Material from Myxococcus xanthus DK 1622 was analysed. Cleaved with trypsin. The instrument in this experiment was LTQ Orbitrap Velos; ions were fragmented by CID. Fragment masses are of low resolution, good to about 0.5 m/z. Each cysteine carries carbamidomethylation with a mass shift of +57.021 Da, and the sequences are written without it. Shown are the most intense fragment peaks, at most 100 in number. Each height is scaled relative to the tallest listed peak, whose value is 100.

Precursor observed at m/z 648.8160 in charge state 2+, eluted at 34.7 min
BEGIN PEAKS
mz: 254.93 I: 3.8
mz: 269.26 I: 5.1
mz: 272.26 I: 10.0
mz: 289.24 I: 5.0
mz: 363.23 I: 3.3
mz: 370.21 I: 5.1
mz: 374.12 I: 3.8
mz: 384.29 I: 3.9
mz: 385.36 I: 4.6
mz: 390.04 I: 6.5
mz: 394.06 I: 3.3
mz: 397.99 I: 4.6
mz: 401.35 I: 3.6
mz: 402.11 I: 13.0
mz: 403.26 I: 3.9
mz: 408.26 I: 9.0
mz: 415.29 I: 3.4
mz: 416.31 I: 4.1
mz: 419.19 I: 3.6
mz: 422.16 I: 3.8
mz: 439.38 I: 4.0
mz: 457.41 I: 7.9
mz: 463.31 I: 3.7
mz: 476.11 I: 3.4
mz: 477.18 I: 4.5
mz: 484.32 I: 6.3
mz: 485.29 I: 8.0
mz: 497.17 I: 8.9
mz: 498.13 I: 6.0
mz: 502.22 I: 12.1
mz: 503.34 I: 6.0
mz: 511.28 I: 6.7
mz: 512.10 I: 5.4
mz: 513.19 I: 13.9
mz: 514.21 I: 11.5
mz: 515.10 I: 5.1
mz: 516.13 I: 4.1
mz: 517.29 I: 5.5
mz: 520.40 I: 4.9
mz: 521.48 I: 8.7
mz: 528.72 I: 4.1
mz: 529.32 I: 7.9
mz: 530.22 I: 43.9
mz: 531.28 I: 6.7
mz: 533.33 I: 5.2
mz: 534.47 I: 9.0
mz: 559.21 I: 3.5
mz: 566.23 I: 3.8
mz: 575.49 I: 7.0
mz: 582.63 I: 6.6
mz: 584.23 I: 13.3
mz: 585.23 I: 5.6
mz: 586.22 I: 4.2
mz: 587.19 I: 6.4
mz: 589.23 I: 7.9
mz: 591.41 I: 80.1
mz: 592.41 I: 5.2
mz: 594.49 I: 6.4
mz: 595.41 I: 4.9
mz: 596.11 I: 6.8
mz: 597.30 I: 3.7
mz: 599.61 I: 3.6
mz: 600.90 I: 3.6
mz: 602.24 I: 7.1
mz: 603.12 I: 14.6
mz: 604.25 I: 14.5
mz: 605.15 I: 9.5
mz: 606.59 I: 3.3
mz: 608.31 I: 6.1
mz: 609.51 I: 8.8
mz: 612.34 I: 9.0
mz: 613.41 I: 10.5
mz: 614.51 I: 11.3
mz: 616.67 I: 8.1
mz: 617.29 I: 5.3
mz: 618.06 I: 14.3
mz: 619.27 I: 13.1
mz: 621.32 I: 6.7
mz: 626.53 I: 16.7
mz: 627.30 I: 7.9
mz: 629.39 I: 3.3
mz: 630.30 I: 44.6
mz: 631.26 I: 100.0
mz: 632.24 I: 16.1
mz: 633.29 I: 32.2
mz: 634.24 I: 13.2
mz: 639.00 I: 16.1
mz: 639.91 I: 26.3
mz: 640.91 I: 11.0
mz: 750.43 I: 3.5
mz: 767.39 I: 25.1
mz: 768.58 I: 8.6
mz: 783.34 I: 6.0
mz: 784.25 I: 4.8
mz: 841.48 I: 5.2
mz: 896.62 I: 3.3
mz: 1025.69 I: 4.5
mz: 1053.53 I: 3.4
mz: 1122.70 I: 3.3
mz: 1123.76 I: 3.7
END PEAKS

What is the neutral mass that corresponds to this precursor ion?
The value is 1295.617 Da, the product of (m/z − 1.00728) and 2.

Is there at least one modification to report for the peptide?
No reportable modification.

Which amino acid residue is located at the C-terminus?
Arginine (R).

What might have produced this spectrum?
DREEGPVGPGQR
Assignment confidence: 0.99

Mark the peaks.
591.41,y11(2+)
530.22,b4
639.91,prec-H2O(2+)
767.39,y8
513.19,b4-NH3
502.22,a4
613.41,y6
272.26,b2
497.17,y5-NH3
768.58,y8 13C
531.28,b4 13C
587.19,b5
783.34,b7
559.21,a5
750.43,y8-NH3

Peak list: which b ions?
b2, b4, b5 and b7.

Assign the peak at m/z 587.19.
Ion b5 is the peak at m/z 587.19: the first 5 residues (DREEG), charge 1+.